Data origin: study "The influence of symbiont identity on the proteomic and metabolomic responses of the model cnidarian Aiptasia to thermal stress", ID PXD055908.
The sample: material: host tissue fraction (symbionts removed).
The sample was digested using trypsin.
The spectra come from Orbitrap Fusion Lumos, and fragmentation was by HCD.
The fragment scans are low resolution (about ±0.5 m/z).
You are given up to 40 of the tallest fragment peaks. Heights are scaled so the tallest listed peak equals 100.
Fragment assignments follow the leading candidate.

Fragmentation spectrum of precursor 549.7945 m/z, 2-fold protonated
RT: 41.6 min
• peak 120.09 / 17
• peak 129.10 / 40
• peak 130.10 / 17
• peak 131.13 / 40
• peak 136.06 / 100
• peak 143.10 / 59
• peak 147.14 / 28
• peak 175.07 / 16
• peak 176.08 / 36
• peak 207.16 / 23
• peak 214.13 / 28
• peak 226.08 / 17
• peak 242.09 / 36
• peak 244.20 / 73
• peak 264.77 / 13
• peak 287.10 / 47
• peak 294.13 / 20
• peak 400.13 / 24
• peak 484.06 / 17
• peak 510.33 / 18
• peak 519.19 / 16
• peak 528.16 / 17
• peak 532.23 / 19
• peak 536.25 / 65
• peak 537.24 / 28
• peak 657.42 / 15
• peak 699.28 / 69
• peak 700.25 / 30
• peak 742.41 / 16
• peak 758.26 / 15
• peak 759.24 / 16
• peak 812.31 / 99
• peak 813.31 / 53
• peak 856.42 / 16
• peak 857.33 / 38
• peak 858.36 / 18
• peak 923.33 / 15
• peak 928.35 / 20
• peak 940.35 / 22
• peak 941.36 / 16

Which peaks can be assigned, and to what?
{"147.14": "y1+ +K", "244.20": "y2+ +P", "528.16": "y5+ +LGN", "264.77": "y5++", "758.26": "y7+ +DD", "857.33": "y8+ +V", "928.35": "y9+ +A", "242.09": "b2+ +[Carbamidomethyl]-IA", "129.10": "y1-H2O+", "226.08": "y2-H2O+", "143.10": "a1+", "214.13": "a2+", "858.36": "y8+ isotope"}

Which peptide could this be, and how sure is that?
[Carbamidomethyl]-IAVDDLGNPK
Assignment confidence: high, 85%

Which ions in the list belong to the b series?
b2.

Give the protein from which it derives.
Polyadenylate-binding protein (A0A913XXZ3), residues 132 to 141.

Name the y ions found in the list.
y1, y2, y5, y7, y8 and y9.